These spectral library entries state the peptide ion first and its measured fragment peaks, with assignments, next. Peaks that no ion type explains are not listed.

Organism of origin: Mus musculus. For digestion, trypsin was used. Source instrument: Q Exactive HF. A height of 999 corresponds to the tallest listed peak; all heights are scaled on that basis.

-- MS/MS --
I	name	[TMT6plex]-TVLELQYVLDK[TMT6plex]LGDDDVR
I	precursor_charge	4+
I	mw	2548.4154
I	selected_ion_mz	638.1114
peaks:
1. 136.076 : 644 imm(Y)
2. 175.119 : 260 y1
3. 230.170 : 924 whole tag
4. 257.160 : 83 y2-NH3
5. 274.187 : 999 y2
6. 331.217 : 221 b1
7. 430.286 : 325 b2
8. 543.369 : 626 b3
9. 573.819 : 106 y8^2+
10. 644.417 : 204 a4
11. 672.412 : 913 b4
12. 676.287 : 71 y6
13. 687.873 : 76 y10^2+
14. 688.375 : 114 y10^2+ iso1
15. 785.497 : 213 b5
16. 913.554 : 238 b6
Reliability: 99%

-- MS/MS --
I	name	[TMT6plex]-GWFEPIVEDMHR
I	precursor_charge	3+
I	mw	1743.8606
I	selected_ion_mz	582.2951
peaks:
1. 120.081 : 385 imm(F)
2. 158.092 : 101 y1-NH3
3. 175.119 : 604 y1
4. 183.149 : 407 internal PI-CO
5. 211.144 : 115 internal PI
6. 230.170 : 718 whole tag
7. 269.107 : 158 internal MH
8. 287.191 : 396 b1
9. 295.151 : 140 y2-NH3
10. 312.178 : 125 y2
11. 344.145 : 88 y5^2+
12. 426.191 : 89 y3-NH3
13. 443.218 : 653 y3
14. 445.276 : 504 a2
15. 473.271 : 809 b2
16. 541.218 : 56 y4-NH3
17. 558.246 : 233 y4
18. 592.344 : 403 a3
19. 620.339 : 872 b3
20. 669.278 : 61 y5-H2O
21. 687.288 : 249 y5
22. 721.387 : 433 a4
23. 749.382 : 999 b4
24. 786.356 : 461 y6
25. 846.432 : 99 b5
26. 899.440 : 121 y7
27. 996.492 : 129 y8
Reliability: 99%